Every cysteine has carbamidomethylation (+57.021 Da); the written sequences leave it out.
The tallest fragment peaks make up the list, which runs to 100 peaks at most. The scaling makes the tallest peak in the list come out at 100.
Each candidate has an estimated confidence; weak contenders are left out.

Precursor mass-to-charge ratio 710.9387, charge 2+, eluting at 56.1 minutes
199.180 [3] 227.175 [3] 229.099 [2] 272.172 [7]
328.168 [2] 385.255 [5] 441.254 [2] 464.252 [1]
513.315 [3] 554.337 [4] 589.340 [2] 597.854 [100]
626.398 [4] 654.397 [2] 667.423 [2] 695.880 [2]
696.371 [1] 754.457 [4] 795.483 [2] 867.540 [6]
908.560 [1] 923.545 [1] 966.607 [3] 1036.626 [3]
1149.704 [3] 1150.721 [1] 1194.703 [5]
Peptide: LLPMVIQLQLPR
Probability: 0.99
Elemental formula: C66H117N17O15S
Precursor error: -0.5 ppm
Backbone bonds with an ion: 9 of 11
Neutral mass: 1419.863 Da
Annotation:
| m/z | ion |
|---|---|
| 272.172 | y(2) |
| 385.255 | y(3) |
| 513.315 | y(4) |
| 626.398 | y(5) |
| 754.457 | y(6) |
| 867.540 | y(7) |
| 966.607 | y(8) |
| 1194.703 | y(10) |
| 597.854 | y(10)++ |
| 654.397 | y(11)++ |
| 227.175 | b(2) |
| 554.337 | b(5) |
| 667.423 | b(6) |
| 795.483 | b(7) |
| 908.560 | b(8) |
| 1036.626 | b(9) |
| 1149.704 | b(10) |
| 589.340 | y(10)-NH3++ |
| 199.180 | a(2) |
| 229.099 | int(PM) |
| 328.168 | int(PMV) |
| 441.254 | int(LPMV) |

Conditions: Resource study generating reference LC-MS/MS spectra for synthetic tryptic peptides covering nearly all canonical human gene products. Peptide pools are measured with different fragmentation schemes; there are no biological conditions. The sample: run type: standard. Ions fragmented via HCD. The sample consists of synthetic peptides.